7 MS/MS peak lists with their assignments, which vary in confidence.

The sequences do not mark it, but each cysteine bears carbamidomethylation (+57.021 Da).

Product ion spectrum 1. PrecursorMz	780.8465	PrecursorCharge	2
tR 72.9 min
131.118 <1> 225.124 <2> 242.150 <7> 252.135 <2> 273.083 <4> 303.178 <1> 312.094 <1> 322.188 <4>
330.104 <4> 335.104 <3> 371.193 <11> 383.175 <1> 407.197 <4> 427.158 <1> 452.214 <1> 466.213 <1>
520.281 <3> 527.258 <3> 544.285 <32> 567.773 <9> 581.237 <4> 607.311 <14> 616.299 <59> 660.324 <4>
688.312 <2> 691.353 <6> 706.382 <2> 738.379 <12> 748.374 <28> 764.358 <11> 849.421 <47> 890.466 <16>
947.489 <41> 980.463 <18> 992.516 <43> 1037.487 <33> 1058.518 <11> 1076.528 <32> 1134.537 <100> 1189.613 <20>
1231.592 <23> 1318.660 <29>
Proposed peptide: [Carbamyl]-GDGGPPGMTGFP[Oxidation]GAAGR
Reliability: 40%
Peak identities: 252.135 (int GPP) | 273.083 (b3) | 303.178 (y3) | 312.094 (b4-H2O) | 330.104 (b4) | 383.175 (int PPGM) | 427.158 (b5) | 527.258 (y6-NH3) | 544.285 (y6) | 567.773 (y12++) | 581.237 (b7) | 616.299 (y13++) | 691.353 (y7) | 748.374 (y8) | 849.421 (y9) | 980.463 (y10) | 1037.487 (y11) | 1134.537 (y12) | 1231.592 (y13)

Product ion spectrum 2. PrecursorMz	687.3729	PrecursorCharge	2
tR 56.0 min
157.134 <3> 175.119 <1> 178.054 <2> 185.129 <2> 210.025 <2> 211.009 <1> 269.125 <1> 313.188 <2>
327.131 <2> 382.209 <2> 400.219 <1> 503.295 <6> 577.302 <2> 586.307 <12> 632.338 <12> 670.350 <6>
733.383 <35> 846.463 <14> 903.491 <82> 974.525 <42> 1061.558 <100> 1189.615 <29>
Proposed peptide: AIQSAGLTETLNR
Reliability: 99%
Error: +0.1 ppm; Intensity explained: 95%; Cleavages seen: 9 of 12
Peak identities: 157.134 (a2) | 175.119 (y1) | 185.129 (b2) | 313.188 (b3) | 382.209 (b4-H2O) | 400.219 (b4) | 503.295 (y4) | 586.307 (y11-H2O++) | 632.338 (y5) | 733.383 (y6) | 846.463 (y7) | 903.491 (y8) | 974.525 (y9) | 1061.558 (y10) | 1189.615 (y11)

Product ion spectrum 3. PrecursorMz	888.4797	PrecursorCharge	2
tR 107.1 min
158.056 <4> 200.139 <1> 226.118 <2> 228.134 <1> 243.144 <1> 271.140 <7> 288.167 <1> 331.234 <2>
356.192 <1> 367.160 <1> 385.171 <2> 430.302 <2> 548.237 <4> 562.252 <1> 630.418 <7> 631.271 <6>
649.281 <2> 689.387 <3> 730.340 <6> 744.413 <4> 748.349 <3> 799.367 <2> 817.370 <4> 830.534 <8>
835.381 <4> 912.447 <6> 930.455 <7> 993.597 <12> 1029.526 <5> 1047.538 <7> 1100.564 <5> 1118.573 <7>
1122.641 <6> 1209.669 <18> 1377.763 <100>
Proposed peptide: [Carbamyl]-NLQPASEYTVSLVAIK
Reliability: 90%
Error: -0.9 ppm; Intensity explained: 72%; Cleavages seen: 10 of 15
Peak identities: 158.056 (b1) | 226.118 (int QP) | 243.144 (a2) | 271.140 (b2) | 331.234 (y3) | 385.171 (int PASE) | 430.302 (y4) | 548.237 (int PASEY) | 630.418 (y6) | 649.281 (int PASEYT) | 689.387 (y13++) | 744.413 (y14-H2O++) | 830.534 (y8) | 993.597 (y9) | 1122.641 (y10) | 1209.669 (y11) | 1377.763 (y13)

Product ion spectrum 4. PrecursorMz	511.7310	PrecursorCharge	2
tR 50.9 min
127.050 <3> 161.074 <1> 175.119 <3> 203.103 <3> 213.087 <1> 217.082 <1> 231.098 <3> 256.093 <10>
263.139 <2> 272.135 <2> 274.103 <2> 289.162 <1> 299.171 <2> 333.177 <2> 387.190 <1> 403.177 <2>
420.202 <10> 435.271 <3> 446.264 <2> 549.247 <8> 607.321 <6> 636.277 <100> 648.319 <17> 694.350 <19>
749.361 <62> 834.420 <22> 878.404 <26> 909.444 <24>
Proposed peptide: [Carbamyl]-TEISEMNR
Reliability: 90%
Error: -2.4 ppm; Intensity explained: 68%; Cleavages seen: 7 of 7
Peak identities: 175.119 (y1) | 217.082 (int SE) | 256.093 (b2-H2O) | 272.135 (y2-NH3) | 274.103 (b2) | 289.162 (y2) | 387.190 (b3) | 403.177 (y3-NH3) | 420.202 (y3) | 549.247 (y4) | 636.277 (y5) | 749.361 (y6) | 878.404 (y7)

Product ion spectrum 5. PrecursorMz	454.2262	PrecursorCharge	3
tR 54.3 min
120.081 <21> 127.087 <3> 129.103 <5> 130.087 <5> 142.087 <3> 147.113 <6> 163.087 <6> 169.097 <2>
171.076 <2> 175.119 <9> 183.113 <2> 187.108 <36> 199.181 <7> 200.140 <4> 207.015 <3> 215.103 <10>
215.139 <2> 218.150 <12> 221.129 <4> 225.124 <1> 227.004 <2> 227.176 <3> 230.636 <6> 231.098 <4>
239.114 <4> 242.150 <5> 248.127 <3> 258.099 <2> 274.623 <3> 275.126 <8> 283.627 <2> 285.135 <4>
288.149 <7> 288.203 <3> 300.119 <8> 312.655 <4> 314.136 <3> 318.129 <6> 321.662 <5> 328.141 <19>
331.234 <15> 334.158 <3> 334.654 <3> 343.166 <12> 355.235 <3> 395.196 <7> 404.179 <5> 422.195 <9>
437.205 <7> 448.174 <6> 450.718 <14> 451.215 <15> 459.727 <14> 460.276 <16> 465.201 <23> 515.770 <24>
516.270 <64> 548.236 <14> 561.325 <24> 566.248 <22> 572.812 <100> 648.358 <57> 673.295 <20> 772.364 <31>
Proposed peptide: [Carbamyl]-FHHTFSTEIAK
Reliability: 85%
Error: -0.3 ppm; Intensity explained: 37%; Cleavages seen: 9 of 10
Peak identities: 120.081 (immonium F) | 129.103 (y1-H2O) | 130.087 (y1-NH3) | 147.113 (y1) | 163.087 (a1) | 200.140 (y2-H2O) | 218.150 (y2) | 274.623 (b4-H2O++) | 283.627 (b4++) | 300.119 (int STE-H2O) | 318.129 (int STE) | 328.141 (b2) | 331.234 (y3) | 437.205 (a3) | 460.276 (y4) | 465.201 (b3) | 548.236 (b4-H2O) | 561.325 (y5) | 566.248 (b4) | 648.358 (y6)

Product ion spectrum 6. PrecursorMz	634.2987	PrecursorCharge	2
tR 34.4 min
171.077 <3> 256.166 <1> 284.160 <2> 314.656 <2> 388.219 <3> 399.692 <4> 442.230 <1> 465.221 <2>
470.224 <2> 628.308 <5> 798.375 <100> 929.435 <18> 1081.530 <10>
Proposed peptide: GEP[Oxidation]GLP[Oxidation]GPP[Oxidation]GEGR
Reliability: 35%
Peak identities: 171.077 (int P[Oxidation]G) | 284.160 (int P[Oxidation]GL) | 314.656 (y6++) | 399.692 (y8++) | 442.230 (a5) | 470.224 (b5) | 628.308 (y6) | 798.375 (y8) | 1081.530 (y11)

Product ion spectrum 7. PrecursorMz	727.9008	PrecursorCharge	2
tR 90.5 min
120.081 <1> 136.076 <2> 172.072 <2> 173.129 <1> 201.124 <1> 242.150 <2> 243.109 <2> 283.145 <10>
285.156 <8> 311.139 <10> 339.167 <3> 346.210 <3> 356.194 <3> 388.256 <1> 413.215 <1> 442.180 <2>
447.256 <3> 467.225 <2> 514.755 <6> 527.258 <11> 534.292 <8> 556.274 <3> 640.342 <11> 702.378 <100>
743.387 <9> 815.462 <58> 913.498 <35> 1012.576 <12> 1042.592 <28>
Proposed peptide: [Carbamyl]-GALQNIIPASTGAAK
Reliability: 85%
Error: -1.3 ppm; Intensity explained: 71%; Cleavages seen: 9 of 14
Peak identities: 172.072 (b2) | 201.124 (y2-NH3) | 242.150 (int LQ) | 243.109 (int QN) | 285.156 (b3) | 346.210 (y4) | 356.194 (int LQN) | 413.215 (b4) | 447.256 (y5) | 527.258 (b5) | 534.292 (y6) | 640.342 (b6) | 702.378 (y8) | 815.462 (y9) | 1042.592 (y11)

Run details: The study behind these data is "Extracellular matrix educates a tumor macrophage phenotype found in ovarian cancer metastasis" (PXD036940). Derived from Homo sapiens. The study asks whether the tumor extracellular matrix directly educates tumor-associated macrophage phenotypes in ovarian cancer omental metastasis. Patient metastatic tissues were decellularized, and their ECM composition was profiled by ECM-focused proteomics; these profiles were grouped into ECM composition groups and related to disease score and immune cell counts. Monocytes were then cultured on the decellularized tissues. The proteins had been digested by trypsin. The peptides were measured on Q Exactive.